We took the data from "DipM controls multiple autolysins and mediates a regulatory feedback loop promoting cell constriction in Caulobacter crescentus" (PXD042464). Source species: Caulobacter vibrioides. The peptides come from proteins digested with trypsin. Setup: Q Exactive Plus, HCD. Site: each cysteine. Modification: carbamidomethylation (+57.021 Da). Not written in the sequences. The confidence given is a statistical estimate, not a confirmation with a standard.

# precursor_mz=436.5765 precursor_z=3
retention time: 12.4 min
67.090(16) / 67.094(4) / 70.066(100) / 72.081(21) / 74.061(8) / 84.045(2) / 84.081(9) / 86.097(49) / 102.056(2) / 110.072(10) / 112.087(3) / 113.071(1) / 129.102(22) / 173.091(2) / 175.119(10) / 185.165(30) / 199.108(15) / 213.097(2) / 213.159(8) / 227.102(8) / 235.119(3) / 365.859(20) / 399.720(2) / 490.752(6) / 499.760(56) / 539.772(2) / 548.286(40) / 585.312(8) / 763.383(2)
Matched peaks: 70.066 immonium P; 72.081 immonium V; 84.045 immonium E-H2O; 86.097 immonium L/I; 102.056 immonium E; 112.087 immonium R-NH3; 175.119 y1; 185.165 a2; 199.108 int. PE-CO; 213.159 b2; 227.102 int. PE; 365.859 y10+++; 399.720 y7++; 490.752 y9-H2O++; 499.760 y9++; 539.772 y10-NH3++; 548.286 y10++; 585.312 y5
Match: LVPEAGRPNAQR - 0.90
Molecular formula: C55H94N20O17 | Precursor mass error: -2.2 ppm | Explained intensity: 83% | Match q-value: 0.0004 | Protein: Probable nicotinate-nucleotide adenylyltransferase (nadD, A0A0H3CBV3) | Position in protein: 9-20 | Neutral mass: 1306.708 Da | Order taken from the database: L1-V2, E4-A5, G6-R7, P8-Q11